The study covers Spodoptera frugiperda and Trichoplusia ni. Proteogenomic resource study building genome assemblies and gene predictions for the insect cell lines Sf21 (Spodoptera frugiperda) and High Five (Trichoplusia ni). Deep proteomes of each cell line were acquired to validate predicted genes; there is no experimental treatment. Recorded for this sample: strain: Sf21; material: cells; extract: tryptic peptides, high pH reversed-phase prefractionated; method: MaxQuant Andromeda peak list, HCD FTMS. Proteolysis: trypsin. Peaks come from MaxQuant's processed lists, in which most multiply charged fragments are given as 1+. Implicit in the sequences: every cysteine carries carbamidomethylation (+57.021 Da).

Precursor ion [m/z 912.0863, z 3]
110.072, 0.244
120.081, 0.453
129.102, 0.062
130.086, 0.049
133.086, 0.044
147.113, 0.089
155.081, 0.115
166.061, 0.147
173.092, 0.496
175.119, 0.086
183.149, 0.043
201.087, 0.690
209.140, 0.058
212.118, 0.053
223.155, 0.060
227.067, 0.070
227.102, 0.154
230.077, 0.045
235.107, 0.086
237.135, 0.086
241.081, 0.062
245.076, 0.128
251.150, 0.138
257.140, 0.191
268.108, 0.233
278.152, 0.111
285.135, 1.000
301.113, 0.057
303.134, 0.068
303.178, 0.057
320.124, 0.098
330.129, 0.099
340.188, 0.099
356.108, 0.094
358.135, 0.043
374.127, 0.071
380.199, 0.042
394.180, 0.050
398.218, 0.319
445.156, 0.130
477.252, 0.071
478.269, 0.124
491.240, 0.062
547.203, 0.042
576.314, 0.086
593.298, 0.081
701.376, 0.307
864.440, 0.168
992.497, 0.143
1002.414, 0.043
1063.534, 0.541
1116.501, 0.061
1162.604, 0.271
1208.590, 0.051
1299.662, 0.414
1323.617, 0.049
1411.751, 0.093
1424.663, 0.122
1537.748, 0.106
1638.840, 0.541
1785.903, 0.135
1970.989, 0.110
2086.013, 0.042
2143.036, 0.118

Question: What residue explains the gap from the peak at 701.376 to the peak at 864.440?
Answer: The residue matching the gap of 163.064 is tyrosine (Y), residue mass 163.063.

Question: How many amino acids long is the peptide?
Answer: 26 residues in total.

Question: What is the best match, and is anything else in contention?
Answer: AEEDFGDGGAFPEIHVAQYPLGMGAR, 0.99

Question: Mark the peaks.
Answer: 175.119 y1, 303.178 y3, 491.240 y5, 701.376 y7, 864.440 y8, 992.497 y9, 1063.534 y10, 1162.604 y11, 1299.662 y12, 1638.840 y15, 1785.903 y16, 1970.989 y19, 2086.013 y20, 2143.036 y21, 201.087 b2, 330.129 b3, 445.156 b4, 173.092 a2, 209.140 int. HV-CO, 223.155 int. IH-CO, 227.067 int. ED-H2O, 227.102 int. PE, 230.077 int. GDG, 237.135 int. HV, 245.076 int. ED, 251.150 int. IH, 301.113 int. DGGA, 320.124 int. DFG, 340.188 int. PEI, 576.314 int. PEIHV, 110.072 imm. H, 120.081 imm. F